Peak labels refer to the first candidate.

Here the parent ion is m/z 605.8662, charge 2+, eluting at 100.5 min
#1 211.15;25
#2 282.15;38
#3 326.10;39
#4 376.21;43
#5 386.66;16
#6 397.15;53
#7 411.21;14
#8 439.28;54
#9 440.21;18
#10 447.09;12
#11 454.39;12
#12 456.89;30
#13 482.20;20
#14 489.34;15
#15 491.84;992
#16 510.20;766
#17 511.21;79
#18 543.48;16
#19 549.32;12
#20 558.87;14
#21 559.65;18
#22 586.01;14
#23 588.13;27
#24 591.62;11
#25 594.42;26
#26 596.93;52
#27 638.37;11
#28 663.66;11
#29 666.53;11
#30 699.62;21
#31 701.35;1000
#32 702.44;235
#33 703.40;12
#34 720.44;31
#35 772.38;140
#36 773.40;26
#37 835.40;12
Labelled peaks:
376.21 y1
701.35 y4
772.38 y5
491.84 y7^2
326.10 b3
439.28 b4
510.20 b5
720.44 b7
835.40 b8
211.15 b2-H2O
596.93 p-H2O^2
440.21 b4 isotope
511.21 b5 isotope
702.44 y4 isotope
773.40 y5 isotope
Assignment: IDPLAPLDK(+229.16)
P(correct): 99%
Other candidates: none
Mods: a TMT 6/10/11-plex tag on K9 | Chemical formula: C53[13C]4H96N11[15N]O16 | Theoretical neutral mass: 1209.7172 Da | Precursor mass error: +0.6 ppm | Bond coverage: 6 of 8 | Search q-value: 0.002 | Precursor neutral mass: 1209.718 Da | Residues whose order the peaks leave open: I1-D2, P6-L7

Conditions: The sample is from Homo sapiens. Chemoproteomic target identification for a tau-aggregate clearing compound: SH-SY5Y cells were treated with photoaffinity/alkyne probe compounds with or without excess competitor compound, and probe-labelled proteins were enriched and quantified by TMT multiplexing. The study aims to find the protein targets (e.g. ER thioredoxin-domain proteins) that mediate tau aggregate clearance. Sample details: strain: SH-SY5Y; material: cell lysate; extract: streptavidin enrichment of probe-labelled proteins. The enzyme used for digestion was trypsin. The instrument was Orbitrap Fusion Lumos, and the fragmentation method was CID. Fragment m/z values are accurate only to about 0.5.